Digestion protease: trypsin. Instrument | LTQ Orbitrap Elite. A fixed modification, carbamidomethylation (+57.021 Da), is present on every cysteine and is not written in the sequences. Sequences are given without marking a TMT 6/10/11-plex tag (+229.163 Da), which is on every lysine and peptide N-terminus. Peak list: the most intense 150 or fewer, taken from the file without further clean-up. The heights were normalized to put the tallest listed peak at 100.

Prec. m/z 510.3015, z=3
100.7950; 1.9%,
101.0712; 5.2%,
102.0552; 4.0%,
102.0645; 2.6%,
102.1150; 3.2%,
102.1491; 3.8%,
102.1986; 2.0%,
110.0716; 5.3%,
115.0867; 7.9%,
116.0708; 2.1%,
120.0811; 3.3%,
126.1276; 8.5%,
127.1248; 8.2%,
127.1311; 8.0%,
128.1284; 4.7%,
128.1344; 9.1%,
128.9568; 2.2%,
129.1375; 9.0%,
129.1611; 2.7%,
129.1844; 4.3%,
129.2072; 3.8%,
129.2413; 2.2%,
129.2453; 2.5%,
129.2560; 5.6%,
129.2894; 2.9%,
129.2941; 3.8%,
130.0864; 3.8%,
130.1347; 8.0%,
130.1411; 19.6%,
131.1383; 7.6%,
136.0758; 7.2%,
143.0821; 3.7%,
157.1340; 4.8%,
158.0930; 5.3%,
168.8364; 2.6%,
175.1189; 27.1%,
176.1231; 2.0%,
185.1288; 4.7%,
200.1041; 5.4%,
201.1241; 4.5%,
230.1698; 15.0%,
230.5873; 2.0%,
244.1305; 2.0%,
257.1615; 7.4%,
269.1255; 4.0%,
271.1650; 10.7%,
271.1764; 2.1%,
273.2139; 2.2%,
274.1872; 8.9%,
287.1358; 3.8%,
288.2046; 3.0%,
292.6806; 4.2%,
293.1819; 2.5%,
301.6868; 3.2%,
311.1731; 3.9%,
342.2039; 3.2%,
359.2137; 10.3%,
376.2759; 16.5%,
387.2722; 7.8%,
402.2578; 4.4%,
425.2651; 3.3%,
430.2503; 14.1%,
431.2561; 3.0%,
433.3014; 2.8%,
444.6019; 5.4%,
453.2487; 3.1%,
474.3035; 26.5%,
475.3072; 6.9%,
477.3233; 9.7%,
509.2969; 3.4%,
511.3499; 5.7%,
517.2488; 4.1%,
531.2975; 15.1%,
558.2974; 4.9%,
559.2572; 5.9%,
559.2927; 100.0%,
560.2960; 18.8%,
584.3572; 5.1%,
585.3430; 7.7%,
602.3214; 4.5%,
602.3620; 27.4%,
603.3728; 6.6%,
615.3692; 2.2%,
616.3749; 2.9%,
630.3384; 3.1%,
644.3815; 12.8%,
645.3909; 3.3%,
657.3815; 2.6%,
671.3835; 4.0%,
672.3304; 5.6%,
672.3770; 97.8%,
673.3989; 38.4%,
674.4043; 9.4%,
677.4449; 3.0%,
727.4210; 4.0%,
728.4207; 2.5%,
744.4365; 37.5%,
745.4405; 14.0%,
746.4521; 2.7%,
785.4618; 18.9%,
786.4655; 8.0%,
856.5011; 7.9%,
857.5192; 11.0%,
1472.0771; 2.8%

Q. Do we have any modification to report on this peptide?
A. No, there is none to report.

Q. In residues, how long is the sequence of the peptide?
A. Length: 12 residues.

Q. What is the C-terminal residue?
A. Arginine (R).

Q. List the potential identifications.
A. EAELLAAQSLVR
How sure: 99%

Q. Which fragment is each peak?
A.
- y1, 175.1189
- y2, 274.1872
- y3, 387.2722
- y4, 474.3035
- y5, 602.3620
- y5++, 301.6868
- y6, 673.3989
- y7, 744.4365
- y8, 857.5192
- b1, 359.2137
- b2, 430.2503
- b3, 559.2927
- b4, 672.3770
- b5, 785.4618
- b6, 856.5011
- y1-NH3, 158.0930
- y2-NH3, 257.1615
- y5-H2O, 584.3572
- y5-H2O++, 292.6806
- a2, 402.2578
- a3, 531.2975
- a4, 644.3815
- int. AA-CO, 115.0867
- int. AA, 143.0821
- int. LA-CO, 157.1340
- int. LA, 185.1288
- int. AQ, 200.1041
- int. SL, 201.1241
- int. AQS-H2O, 269.1255
- int. AQS, 287.1358
- Q immonium, 101.0712
- E immonium, 102.0552
- whole tag, 230.1698
- tag reporter, 126.1276
- tag reporter, 127.1248
- tag reporter, 127.1311
- tag reporter, 128.1284
- tag reporter, 128.1344
- tag reporter, 129.1375
- tag reporter, 130.1347
- tag reporter, 130.1411
- tag reporter, 131.1383
- y1 iso1, 176.1231
- y5-H2O++ iso1, 293.1819
- b2 iso1, 431.2561
- y4 iso1, 475.3072
- b3 iso1, 560.2960
- a4 iso1, 645.3909
- y6 iso1, 674.4043
- y7 iso1, 745.4405
- b5 iso1, 786.4655

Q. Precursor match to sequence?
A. With a calculated m/z of 510.3014, the error comes to +0.2 ppm.

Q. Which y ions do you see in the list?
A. y1, y2, y3, y4, y5, y6, y7 and y8.

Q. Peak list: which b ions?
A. b1, b2, b3, b4, b5 and b6.